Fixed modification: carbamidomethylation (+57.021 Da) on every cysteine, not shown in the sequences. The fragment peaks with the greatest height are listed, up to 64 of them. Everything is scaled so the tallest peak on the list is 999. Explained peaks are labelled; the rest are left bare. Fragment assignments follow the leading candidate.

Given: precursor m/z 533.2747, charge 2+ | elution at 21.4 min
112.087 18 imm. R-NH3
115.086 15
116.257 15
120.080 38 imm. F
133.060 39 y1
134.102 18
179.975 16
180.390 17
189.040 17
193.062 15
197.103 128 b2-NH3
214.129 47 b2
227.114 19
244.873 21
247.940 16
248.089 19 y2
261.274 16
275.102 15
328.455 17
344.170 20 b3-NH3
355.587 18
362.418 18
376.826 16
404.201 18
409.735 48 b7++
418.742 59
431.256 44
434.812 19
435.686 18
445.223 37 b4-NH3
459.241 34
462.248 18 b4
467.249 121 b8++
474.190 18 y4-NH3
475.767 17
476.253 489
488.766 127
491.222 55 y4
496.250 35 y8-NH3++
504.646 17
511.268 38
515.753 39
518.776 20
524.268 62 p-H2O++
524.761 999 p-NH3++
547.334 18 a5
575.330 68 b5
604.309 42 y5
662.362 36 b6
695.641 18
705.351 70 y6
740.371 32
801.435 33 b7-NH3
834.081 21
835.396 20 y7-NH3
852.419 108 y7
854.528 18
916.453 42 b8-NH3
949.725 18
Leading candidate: GRFTISRDN - 0.99
Modifications: none; Chemical formula: C44H72N16O15; Calculated monoisotopic mass: 1064.5363 Da; Precursor error: -1.4 ppm; Backbone bonds with an ion: 7 of 8; Precursor neutral mass: 1064.535 Da; Order not shown by the fragments: G1-R2

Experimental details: The specimen is from Homo sapiens. Fragmentation was carried out by HCD.